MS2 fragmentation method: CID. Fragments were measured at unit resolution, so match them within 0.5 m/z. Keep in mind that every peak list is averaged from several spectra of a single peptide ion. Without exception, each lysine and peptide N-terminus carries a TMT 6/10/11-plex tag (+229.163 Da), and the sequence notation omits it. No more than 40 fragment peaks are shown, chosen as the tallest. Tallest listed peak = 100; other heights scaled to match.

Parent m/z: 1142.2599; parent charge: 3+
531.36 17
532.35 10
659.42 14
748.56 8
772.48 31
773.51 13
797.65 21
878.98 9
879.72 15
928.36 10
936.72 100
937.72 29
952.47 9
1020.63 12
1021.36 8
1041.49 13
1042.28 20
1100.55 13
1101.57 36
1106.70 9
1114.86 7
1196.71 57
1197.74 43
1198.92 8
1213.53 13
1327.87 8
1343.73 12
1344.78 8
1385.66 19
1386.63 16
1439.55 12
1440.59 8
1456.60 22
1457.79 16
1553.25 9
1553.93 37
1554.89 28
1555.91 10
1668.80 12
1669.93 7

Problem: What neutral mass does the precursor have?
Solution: The neutral mass is 3423.758 Da, from (m/z − 1.00728) × 3.

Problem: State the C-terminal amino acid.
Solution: Residue: lysine (K).

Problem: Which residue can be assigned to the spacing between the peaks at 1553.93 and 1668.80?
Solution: The peaks are 114.87 apart, matching aspartate (D) with residue mass 115.03.

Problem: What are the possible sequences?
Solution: SVDQLPMNVGDAHYDPLFPFGFGLTTK [very high]

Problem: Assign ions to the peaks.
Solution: b3 531.36 | b4 659.42 | y5 748.56 | b5 772.48 | b5 M+1 773.51 | b13++ 797.65 | b14++ 878.98 | b15++ 936.72 | y7 952.47 | y16++ 1020.63 | b17++ 1041.49 | y18++ 1106.70 | b18++ 1114.86 | y9 1196.71 | y9 M+1 1197.74 | b9 1213.53 | y10 1343.73 | y10 M+1 1344.78 | b11 1385.66 | b11 M+1 1386.63 | b12 or y11 1456.60 | y12 1553.93 | y13 1668.80 | y13 M+1 1669.93

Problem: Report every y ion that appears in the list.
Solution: y5, y7, y9, y10, y12, y13, y16 and y18.

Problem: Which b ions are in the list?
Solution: b3, b4, b5, b9, b11, b13, b14, b15, b17 and b18.

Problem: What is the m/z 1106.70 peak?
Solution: The ion observed at m/z 1106.70 is y18++. It represents the last 18 residues (GDAHYDPLFPFGFGLTTK), charge 2+.